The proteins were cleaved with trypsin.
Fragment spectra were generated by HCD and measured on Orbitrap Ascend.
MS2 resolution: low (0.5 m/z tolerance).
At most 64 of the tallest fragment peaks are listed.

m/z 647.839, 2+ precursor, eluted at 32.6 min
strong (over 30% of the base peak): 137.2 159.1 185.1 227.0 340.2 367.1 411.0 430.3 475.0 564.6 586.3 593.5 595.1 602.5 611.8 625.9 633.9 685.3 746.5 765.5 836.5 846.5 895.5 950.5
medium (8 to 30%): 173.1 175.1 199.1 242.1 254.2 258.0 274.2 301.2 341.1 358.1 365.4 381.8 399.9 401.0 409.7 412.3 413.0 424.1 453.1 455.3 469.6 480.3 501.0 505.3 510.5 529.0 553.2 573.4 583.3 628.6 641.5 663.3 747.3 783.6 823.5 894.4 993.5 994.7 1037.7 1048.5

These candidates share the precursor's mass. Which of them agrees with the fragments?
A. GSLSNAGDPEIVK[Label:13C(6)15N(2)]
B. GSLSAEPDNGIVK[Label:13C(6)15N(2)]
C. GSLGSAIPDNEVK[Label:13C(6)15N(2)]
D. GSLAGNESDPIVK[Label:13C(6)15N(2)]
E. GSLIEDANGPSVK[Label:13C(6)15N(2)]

A. Matched b and y ions per candidate: 8 for A, 6 for B, 4 for C, 5 for D and 4 for E.

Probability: 99%
Peak labels: y2 (254.2), y5 (593.5), y7 (765.5), y8 (836.5), y9 (950.5), y10 (1037.7), y1-H2O (137.2)